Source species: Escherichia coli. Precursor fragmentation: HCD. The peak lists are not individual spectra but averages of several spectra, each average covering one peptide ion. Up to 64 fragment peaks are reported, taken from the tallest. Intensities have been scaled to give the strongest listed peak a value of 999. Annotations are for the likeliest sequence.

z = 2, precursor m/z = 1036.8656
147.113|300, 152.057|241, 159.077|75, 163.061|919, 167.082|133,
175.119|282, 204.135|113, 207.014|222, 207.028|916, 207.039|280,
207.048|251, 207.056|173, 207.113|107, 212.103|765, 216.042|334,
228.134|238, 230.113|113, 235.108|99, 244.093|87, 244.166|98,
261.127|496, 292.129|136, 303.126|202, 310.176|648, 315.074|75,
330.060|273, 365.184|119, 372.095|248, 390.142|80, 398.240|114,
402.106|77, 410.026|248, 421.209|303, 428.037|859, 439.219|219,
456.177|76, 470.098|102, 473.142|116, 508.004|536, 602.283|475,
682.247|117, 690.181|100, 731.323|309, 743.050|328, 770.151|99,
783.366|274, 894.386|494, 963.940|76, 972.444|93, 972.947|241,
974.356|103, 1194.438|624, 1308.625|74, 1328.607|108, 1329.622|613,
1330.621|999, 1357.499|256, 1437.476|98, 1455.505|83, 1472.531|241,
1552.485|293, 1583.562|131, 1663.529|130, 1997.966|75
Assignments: 147.11: y1 +K; 310.18: y2 +Y; 439.22: y3 +E; 602.28: y4 +Y; 731.32: y5 +E; 894.39: y6 +Y; 1194.44: y8 +GY[Phospho]; 1357.50: y9 +Y; 1472.53: y10 +D; 159.08: b2 +AS; 230.11: b3 +A; 473.14: b4 +Y[Phospho]; 421.21: y3-18; 1455.51: y10-17; 1583.56: y11-17; 212.10: b3-18; 402.11: int SAY[Phospho]; 456.18: int YEY; 216.04: imm. Y(ph)
Shortlist:
1) ASAY[Phospho]QDYGY[Phospho]YEYEYK (confidence 75%)
2) ASAY[Phospho]QDYGYY[Phospho]EYEYK (confidence 15%)
The doubt is over which residue is modified.
Protein match: Tyrosine-protein kinase wzc (wzc, P76387)